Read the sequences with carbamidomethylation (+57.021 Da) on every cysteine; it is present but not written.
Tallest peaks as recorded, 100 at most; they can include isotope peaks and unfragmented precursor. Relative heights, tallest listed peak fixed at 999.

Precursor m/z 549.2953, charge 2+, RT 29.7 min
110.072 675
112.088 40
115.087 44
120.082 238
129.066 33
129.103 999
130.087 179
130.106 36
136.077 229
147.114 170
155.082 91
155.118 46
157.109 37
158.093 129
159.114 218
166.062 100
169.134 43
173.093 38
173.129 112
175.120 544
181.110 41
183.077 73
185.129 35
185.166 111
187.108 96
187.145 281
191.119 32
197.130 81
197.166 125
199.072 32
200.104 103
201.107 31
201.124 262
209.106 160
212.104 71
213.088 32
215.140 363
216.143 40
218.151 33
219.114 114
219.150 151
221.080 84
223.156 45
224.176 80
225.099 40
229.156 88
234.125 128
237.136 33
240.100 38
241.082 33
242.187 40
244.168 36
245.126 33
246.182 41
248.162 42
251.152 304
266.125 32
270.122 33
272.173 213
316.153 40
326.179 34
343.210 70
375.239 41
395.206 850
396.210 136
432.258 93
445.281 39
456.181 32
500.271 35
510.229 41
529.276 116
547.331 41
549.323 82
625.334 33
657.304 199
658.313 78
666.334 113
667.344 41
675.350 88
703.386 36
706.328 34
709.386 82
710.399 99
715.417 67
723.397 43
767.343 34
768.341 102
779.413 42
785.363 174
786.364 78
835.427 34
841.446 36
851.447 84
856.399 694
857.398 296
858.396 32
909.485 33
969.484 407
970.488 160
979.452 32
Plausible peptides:
- KLAQFDYGR - secure, 99%
PTMs: none
Molecular formula: C50H76N14O14
What each peak is:
- imm. R-NH3, 112.088
- imm. F, 120.082
- imm. Y, 136.077
- y1-H2O, 157.109
- y1-NH3, 158.093
- y1, 175.120
- b2-H2O, 224.176
- b2, 242.187
- y3, 395.206
- y3 iso1, 396.210
- y4, 510.229
- y5, 657.304
- y5 iso1, 658.313
- b6, 703.386
- y6-NH3, 768.341
- y6, 785.363
- y6 iso1, 786.364
- y7, 856.399
- y7 iso1, 857.398
- y7 iso2, 858.396
- y8, 969.484
- y8 iso1, 970.488

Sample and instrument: Organism(s): Homo sapiens. Fragmentation was carried out by HCD.